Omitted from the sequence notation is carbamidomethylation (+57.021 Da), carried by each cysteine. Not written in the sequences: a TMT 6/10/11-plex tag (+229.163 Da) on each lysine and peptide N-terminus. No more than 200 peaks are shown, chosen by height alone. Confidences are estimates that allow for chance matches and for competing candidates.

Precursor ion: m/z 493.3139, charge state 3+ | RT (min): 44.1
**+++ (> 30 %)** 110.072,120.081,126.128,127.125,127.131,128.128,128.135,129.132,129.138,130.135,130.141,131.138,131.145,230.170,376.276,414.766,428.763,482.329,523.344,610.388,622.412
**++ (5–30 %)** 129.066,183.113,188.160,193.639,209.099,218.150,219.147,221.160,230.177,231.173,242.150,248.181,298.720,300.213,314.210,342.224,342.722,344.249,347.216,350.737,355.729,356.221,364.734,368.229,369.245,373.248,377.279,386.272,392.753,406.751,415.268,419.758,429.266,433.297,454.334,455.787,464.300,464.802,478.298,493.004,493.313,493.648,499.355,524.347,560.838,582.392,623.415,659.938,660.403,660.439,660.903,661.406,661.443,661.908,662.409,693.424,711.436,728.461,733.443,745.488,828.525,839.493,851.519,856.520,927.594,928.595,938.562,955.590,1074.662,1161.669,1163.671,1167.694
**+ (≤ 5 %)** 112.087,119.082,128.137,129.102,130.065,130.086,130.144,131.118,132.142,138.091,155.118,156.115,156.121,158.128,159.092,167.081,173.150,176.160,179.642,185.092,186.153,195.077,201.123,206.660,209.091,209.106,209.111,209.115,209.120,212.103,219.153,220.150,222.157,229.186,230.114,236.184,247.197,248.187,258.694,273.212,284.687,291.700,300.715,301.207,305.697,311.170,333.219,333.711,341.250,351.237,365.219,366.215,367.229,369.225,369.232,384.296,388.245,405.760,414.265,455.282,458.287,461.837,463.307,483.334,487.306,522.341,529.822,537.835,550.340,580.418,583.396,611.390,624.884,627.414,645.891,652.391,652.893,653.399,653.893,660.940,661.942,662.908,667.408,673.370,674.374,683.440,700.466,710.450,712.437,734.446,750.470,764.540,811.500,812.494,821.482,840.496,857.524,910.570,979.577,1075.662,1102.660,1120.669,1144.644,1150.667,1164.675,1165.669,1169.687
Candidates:
1. RLQTQVFK, almost certain
PTMs: only the fixed ones
Calculated monoisotopic mass: 1476.9182 Da
Precursor mass error: +1.1 ppm
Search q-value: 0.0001
Protein match: Small ribosomal subunit protein uS4 (RPS9, P46781)
Protein's organism: Homo sapiens
Residues whose order the peaks leave open: none
Peak labels: 129.132: tag reporter, 131.138: tag reporter, 130.135: tag reporter, 131.145: tag reporter, 130.141: tag reporter, 127.125: tag reporter, 523.344: y2, 129.138: tag reporter, 128.128: tag reporter, 128.135: tag reporter, 127.131: tag reporter, 230.170: tag ion, 376.276: y1, 120.081: immonium F, 428.763: b5^2, 482.329: b2-NH3, 126.128: tag reporter, 610.388: b3-NH3, 622.412: y3, 499.355: b2, 493.313: precursor^3, 927.594: a6, 856.520: b5, 524.347: y2 M+1, 493.648: precursor^3 M+1, 711.436: b4-NH3, 839.493: b5-NH3, 733.443: y4-NH3, 193.639: b1^2, 728.461: b4, 429.266: b5^2 M+1, 231.173: tag ion M+1, 828.525: a5, 1074.662: a7, 478.298: b6^2, 386.272: b1, 955.590: b6, 377.279: y1 M+1, 938.562: b6-NH3, 364.734: b4^2, 928.595: a6 M+1, 242.150: int LQ, 355.729: b4-H2O^2, 314.210: b3^2, 356.221: b4-NH3^2, 851.519: y5, 623.415: y3 M+1, 419.758: b5-H2O^2, 857.524: b5 M+1, 611.390: b3-NH3 M+1, 710.450: b4-H2O, 1075.662: a7 M+1, 130.144: tag reporter, 700.466: a4, 305.697: b3-NH3^2, 367.229: y4-NH3^2, 230.114: int QT, 132.142: tag reporter M+1, 712.437: b4-NH3 M+1, 483.334: b2-NH3 M+1, 627.414: b3, 840.496: b5-NH3 M+1, 112.087: immonium R-NH3, 1102.660: b7, 750.470: y4, 979.577: y6, 128.137: tag reporter, 487.306: precursor-H2O^3, 734.446: y4-NH3 M+1, 212.103: int QT-H2O

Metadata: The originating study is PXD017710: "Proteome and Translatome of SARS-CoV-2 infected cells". Species sampled: Homo sapiens. Recorded for this sample: run type: fraction series; material: cells; fraction: 8. The proteins underwent trypsin digestion. Data were collected with HCD fragmentation on Q Exactive HF.